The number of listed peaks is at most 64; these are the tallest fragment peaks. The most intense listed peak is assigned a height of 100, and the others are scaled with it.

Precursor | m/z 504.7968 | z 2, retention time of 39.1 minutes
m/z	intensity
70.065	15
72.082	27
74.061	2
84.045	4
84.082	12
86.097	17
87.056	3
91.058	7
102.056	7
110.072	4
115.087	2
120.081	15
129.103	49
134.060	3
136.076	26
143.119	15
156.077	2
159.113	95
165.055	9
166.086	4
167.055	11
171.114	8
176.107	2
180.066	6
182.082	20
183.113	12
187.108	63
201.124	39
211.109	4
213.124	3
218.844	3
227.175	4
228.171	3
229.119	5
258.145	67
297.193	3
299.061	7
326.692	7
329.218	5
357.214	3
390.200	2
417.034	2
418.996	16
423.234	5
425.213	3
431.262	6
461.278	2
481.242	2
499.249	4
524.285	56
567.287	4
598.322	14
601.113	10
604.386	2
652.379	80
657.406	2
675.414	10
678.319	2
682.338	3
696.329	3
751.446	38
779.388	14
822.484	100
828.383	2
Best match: SVAVKTTRF, near certain, 99%
Formula: C45H77N13O13
Theoretical neutral mass: 1007.5764 Da
Precursor mass error: +2.6 ppm
Matched intensity: 62%
Bonds covered: 7 of 8
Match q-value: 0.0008
Measured neutral mass: 1007.579 Da
Explained peaks: 72.082 -> V immonium | 74.061 -> T immonium | 84.082 -> K-NH3 immonium | 120.081 -> F immonium | 143.119 -> internal VA-CO | 159.113 -> a2 | 166.086 -> y1 | 171.114 -> internal VA | 187.108 -> b2 | 228.171 -> internal VK | 258.145 -> b3 | 326.692 -> y5++ | 329.218 -> a4 | 357.214 -> b4 | 423.234 -> y3 | 461.278 -> y8++ | 524.285 -> y4 | 652.379 -> y5 | 751.446 -> y6 | 822.484 -> y7

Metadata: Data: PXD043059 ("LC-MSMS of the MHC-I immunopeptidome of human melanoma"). The analysed material came from Homo sapiens. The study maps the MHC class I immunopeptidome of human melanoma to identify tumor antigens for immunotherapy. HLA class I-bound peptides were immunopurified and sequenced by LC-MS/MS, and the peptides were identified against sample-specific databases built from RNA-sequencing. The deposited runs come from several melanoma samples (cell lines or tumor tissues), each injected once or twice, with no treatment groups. The sample: extract: MHC class I immunoprecipitated peptides. Sample preparation did not include digestion with a protease. The instrument used was orbitrap.